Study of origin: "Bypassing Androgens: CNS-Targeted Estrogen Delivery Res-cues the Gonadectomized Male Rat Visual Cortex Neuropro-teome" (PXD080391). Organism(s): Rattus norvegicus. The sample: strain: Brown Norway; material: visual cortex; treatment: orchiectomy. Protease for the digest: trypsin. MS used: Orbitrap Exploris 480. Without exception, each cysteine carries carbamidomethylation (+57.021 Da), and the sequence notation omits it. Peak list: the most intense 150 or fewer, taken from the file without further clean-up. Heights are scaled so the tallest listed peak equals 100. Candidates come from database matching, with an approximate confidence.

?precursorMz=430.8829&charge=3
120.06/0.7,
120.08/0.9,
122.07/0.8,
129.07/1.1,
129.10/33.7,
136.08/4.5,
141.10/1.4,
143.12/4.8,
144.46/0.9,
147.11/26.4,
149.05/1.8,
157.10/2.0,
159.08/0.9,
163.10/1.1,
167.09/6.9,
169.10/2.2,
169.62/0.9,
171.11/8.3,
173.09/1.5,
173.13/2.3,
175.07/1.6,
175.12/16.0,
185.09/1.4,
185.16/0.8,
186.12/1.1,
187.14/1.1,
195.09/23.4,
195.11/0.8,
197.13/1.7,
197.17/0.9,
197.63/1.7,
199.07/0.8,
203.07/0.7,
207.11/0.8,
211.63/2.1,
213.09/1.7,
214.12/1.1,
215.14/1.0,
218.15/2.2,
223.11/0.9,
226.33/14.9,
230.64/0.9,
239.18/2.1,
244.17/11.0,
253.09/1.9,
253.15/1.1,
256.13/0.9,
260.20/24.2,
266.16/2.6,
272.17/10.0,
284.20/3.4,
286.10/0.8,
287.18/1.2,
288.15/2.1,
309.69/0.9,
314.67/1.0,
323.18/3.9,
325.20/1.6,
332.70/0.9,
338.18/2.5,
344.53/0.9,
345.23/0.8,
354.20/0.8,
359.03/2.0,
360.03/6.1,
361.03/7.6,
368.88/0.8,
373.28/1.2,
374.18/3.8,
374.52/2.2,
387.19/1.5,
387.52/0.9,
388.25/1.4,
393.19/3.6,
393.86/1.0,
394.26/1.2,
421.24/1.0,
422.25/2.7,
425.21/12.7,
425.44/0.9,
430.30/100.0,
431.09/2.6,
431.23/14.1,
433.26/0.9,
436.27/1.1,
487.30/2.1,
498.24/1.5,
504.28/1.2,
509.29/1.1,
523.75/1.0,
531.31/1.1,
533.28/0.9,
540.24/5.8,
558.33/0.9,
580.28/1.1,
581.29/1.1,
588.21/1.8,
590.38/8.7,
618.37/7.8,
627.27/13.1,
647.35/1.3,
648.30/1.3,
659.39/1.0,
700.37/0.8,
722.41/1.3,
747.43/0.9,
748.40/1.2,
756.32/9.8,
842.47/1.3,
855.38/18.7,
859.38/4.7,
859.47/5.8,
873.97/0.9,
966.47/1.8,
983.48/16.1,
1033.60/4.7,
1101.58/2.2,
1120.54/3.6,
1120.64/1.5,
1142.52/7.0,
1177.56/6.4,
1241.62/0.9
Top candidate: IGHKVESDSYR - 90%
Modifications: none | Calculated mass: 1289.6364 Da | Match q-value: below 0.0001 | Organism: Rattus norvegicus | Precursor neutral mass: 1289.627 Da
What each peak is:
136.08  Imm-Y
143.12  a2
171.11  b2
175.12  y1
323.18  internal GHK
332.70  b6 2+
338.18  y2
374.18  y9 3+
374.52  y9 3+ iso1
393.19  y10 3+
422.25  internal GHKV
425.21  y3
436.27  b4
540.24  y4
580.28  y10-H2O 2+
627.27  y5
647.35  b6-NH3
756.32  y6
855.38  y7
983.48  y8
1120.54  y9
1177.56  y10